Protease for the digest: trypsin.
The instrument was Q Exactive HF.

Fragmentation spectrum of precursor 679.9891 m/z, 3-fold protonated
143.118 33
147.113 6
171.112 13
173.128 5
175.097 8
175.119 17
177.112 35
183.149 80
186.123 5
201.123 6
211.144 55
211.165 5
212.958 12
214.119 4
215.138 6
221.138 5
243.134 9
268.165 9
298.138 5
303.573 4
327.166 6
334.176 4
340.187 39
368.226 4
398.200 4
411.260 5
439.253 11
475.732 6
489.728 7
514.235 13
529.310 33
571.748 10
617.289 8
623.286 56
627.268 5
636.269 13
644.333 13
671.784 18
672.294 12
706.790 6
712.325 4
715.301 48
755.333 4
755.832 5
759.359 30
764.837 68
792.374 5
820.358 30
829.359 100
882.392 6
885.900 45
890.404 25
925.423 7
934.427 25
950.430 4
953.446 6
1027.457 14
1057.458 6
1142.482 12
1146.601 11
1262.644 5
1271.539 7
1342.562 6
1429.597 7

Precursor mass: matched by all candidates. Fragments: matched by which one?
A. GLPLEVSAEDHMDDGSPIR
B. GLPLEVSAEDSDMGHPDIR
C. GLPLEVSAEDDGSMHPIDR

Best fit: A

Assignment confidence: 99%
Annotation: 175.12 y1, 529.31 y5, 644.33 y6, 759.36 y7, 890.40 y8, 1027.46 y9, 514.24 y9^2+, 1142.48 y10, 571.75 y10^2+, 1271.54 y11, 636.27 y11^2+, 1342.56 y12, 671.78 y12^2+, 1429.60 y13, 715.30 y13^2+, 764.84 y14^2+, 829.36 y15^2+, 885.90 y16^2+, 934.43 y17^2+, 623.29 y17^3+, 171.11 b2, 268.17 b3, 755.33 b14^2+, 368.23 y3-17, 627.27 y11-18^2+, 706.79 y13-17^2+, 755.83 y14-18^2+, 820.36 y15-18^2+, 925.42 y17-18^2+, 143.12 a2, 183.15 int LP-28, 211.14 int LP, 215.14 int LE-28, 243.13 int LE, 340.19 int PLE, 439.25 int PLEV